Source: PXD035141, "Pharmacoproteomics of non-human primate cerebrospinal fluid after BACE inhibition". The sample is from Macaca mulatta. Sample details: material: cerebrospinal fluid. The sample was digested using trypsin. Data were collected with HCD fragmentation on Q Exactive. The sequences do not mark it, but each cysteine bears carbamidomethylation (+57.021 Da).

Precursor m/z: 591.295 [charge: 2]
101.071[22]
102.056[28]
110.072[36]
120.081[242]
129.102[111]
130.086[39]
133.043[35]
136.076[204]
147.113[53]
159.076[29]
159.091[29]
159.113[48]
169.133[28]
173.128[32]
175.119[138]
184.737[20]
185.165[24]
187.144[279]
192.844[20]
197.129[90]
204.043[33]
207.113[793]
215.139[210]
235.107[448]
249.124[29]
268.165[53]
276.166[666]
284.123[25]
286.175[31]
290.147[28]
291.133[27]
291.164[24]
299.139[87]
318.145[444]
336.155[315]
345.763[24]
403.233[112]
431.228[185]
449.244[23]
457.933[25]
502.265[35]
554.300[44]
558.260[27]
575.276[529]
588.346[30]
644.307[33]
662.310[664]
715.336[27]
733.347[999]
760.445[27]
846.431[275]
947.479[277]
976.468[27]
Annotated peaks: 733.347 y7, 207.113 a2, 276.166 y2, 662.310 y6, 575.276 y5, 235.107 b2, 318.145 b3-H2O, 336.155 b3, 187.144 internal TL-CO, 947.479 y9, 846.431 y8, 120.081 Imm-F, 215.139 internal TL, 431.228 b4-H2O, 175.119 y1, 197.129 internal TL-H2O, 268.165 internal TLA-H2O, 502.265 b5-H2O, 286.175 internal TLA, 249.124 internal FT, 159.076 internal AS, 715.336 y7-H2O
Peptide candidates:
- SFTLASPSDTR (99%)
Modifications: none; Elemental formula: C50H80N14O19; Monoisotopic mass: 1180.5724 Da; Cleavages seen: 7 of 10; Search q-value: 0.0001; Neutral mass: 1180.575 Da; Stretches of unproven order: S1-F2, P7-D9